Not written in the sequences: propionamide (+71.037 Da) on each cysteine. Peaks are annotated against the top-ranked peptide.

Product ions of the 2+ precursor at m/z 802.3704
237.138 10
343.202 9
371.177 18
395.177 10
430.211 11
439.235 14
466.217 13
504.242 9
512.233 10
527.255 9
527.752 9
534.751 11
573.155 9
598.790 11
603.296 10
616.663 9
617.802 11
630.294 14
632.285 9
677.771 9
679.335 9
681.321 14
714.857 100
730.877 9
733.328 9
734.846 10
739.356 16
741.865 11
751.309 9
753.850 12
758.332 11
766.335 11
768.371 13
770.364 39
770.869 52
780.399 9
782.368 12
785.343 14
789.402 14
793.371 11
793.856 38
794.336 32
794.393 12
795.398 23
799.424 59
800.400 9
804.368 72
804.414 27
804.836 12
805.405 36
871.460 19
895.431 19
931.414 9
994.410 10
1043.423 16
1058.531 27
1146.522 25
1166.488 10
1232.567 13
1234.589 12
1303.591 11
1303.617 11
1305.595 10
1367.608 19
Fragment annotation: 439.235 is y3 +TYR, 1367.608 is y10, 237.138 is b2 +HV, 512.233 is b4 +CT, 1303.591 is y10-CH4SO, 770.364 is precursor-CH4SO^2, 793.371 is precursor-H2O^2, 793.856 is precursor-NH3^2, 770.869 is precursor-CH4SO^2 13C
Putative peptide: HVCTM[Oxidation]ETYITYR, probability 90%
Mods: oxidation on M5
Theoretical neutral mass: 1602.7170 Da
Error: +5.7 ppm
Explained intensity: 18%
Cleavages seen: 3 of 11
Taxon: Homo sapiens

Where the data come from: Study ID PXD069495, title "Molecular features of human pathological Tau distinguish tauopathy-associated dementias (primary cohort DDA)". Species of origin: Homo sapiens. Recorded for this sample: material: cerebral cortex; clinical group: chronic traumatic encephalopathy; extract: sarkosyl-insoluble fraction. The enzyme used for digestion was trypsin. Note that the instrument was timsTOF Pro.